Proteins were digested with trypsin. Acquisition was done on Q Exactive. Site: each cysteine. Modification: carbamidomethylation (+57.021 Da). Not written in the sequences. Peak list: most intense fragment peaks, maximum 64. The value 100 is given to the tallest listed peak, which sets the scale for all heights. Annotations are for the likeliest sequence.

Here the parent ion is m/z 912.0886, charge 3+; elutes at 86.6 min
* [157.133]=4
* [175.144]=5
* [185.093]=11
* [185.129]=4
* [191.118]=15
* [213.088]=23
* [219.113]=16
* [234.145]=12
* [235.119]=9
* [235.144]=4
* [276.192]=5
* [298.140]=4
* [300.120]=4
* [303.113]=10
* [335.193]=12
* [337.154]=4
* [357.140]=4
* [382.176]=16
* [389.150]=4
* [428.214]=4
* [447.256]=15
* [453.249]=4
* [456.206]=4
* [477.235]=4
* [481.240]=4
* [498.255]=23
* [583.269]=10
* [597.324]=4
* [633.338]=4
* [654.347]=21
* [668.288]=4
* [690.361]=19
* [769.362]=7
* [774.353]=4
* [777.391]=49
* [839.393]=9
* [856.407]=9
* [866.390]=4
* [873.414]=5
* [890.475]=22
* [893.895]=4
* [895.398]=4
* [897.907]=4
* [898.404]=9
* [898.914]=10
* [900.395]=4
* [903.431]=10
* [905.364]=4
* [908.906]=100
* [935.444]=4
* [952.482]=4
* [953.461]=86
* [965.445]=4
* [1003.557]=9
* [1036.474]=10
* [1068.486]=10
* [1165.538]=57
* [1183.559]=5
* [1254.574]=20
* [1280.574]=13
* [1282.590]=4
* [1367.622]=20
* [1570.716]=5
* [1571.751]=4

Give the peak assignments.
234.145 = y2, 335.193 = y3, 498.255 = y4, 597.324 = y5, 654.347 = y6, 769.362 = y7, 856.407 = y8, 953.461 = y9, 477.235 = y9++, 1068.486 = y10, 1165.538 = y11, 583.269 = y11++, 1280.574 = y12, 219.113 = b2, 382.176 = b3, 481.240 = b4, 839.393 = b7, 952.482 = b8, 1183.559 = b10, 1254.574 = b11, 935.444 = b8-NH3, 191.118 = a2, 453.249 = a4, 157.133 = internal AI-CO, 185.093 = internal PS, 185.129 = internal AI, 213.088 = internal DP, 300.120 = internal SDP, 303.113 = internal CAA, 357.140 = internal PSDG, 389.150 = internal DLC, 456.206 = internal PSDGV

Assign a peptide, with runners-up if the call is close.
#1 FAYVDKDLCAAISDPDPSDGVYTSK	almost certain, 99%

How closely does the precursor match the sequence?
The theoretical value, m/z 912.0899, yields a relative error of -1.5 ppm.

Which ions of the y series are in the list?
y2, y3, y4, y5, y6, y7, y8, y9, y10, y11 and y12.